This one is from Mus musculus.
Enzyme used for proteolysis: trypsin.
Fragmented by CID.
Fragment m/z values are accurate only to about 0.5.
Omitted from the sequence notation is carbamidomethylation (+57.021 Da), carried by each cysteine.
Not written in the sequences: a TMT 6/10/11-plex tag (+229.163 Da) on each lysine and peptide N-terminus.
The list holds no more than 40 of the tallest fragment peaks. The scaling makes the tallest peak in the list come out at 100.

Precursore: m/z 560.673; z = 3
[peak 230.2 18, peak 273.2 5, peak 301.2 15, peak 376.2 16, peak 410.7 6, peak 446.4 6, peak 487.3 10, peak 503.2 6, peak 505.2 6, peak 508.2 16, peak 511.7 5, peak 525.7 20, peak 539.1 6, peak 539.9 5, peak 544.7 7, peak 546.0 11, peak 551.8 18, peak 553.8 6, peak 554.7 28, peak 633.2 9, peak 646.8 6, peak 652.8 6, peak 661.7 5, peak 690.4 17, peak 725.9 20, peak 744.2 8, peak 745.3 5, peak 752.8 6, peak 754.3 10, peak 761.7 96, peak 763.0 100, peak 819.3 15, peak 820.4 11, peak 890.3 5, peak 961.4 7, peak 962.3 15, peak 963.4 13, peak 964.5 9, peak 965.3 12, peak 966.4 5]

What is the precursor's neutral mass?
A neutral mass of 1678.997 Da follows from (m/z − 1.00728) × 3.

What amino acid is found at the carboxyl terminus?
K, that is, lysine.

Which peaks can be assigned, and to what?
a1 at 273.2, b1 at 301.2, y1 at 376.2, y3++ at 410.7, y4++ at 446.4, y5++ at 503.2, y6++ at 553.8, prec-H2O+++ at 554.7, y7++ at 646.8, b8++ at 652.8, y8++ at 690.4

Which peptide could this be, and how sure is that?
ASWTNASKK, confident, 99%

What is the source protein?
Ubiquitin carboxyl-terminal hydrolase 9X (Usp9x, P70398), residues 474 to 482 (not unique: other genes encoding it, 1).

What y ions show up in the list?
y1, y3, y4, y5, y6, y7 and y8.

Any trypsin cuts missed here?
1 in total, after K8.

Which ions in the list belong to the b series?
b1 and b8.